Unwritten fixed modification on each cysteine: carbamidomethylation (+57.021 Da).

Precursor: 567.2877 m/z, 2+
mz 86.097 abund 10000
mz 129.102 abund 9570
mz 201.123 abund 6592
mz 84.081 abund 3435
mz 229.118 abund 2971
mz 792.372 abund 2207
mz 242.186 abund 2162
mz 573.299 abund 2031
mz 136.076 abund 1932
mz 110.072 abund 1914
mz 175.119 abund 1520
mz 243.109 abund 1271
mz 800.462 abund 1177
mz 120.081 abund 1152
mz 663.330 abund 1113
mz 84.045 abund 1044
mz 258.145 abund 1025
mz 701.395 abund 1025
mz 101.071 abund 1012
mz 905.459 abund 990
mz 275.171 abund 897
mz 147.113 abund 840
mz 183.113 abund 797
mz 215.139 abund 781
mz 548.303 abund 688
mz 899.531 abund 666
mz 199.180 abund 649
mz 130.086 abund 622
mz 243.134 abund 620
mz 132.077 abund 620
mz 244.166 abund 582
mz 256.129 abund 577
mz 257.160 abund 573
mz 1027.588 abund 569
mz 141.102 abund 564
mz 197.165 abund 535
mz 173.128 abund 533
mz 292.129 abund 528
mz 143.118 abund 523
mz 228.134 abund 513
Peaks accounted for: 84.045: imm. E-H2O; 84.081: imm. K-NH3; 86.097: imm. L/I; 101.071: imm. Q; 129.102: y1-H2O; 130.086: y1-NH3; 147.113: y1; 201.123: a2; 215.139: IE-CO internal; 228.134: VQ internal; 229.118: b2; 243.134: IE internal; 257.160: y2-H2O; 258.145: y2-NH3; 275.171: y2; 548.303: y5; 663.330: y6; 792.372: y7; 905.459: y8
Peptide call: DLIEDSSVQK (near certain)
PTMs: none
Molecular formula: C47H80N12O20
Calculated mass: 1132.5612 Da
Share of listed intensity explained: 68%
Backbone bonds with an ion: 6 of 9
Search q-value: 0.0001
Protein match: La-related protein 4 (LARP4, Q71RC2)
Organism: Homo sapiens
Observed mass: 1132.561 Da
Order taken from the database: D1-L2, S6-V8

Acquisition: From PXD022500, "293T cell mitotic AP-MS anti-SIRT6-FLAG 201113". The sample originates from Homo sapiens. Recorded for this sample: strain: HEK293T; material: cells; treatment: paclitaxel (mitotic arrest); time: mitosis; medium: DMEM with 10% fetal bovine serum; extract: anti-FLAG immunoprecipitation, in-gel digest. Proteins were proteolysed with trypsin. Measured on Q Exactive HF (HCD).